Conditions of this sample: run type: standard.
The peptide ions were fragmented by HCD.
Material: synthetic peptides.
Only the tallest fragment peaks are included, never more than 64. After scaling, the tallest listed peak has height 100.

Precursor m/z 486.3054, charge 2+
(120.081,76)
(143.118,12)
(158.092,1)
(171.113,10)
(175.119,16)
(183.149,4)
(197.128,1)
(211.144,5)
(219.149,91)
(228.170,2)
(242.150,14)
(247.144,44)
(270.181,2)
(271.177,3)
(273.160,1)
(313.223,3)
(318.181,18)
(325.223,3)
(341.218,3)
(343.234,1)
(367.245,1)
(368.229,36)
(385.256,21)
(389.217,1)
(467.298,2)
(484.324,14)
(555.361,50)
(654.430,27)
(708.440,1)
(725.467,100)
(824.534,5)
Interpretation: FVAVAVPLR, probability 99%
Mods: none | Elemental formula: C47H78N12O10 | Calculated monoisotopic mass: 970.5964 Da | Precursor mass error: -0.1 ppm | Bond coverage: 7 of 8 | Order not shown by the fragments: P7-L8
Fragment matches: 120.081 immonium F, 143.118 int(VA-CO), 158.092 y1-NH3, 171.113 int(VA), 175.119 y1, 183.149 int(PL-CO), 197.128 int(VP), 211.144 int(PL), 219.149 a2, 242.150 int(AVA), 247.144 b2, 270.181 int(VAV), 271.177 y2-NH3, 318.181 b3, 341.218 int(VAVA), 367.245 y3-H2O, 368.229 y3-NH3, 385.256 y3, 467.298 y4-NH3, 484.324 y4, 555.361 y5, 654.430 y6, 708.440 y7-NH3, 725.467 y7, 824.534 y8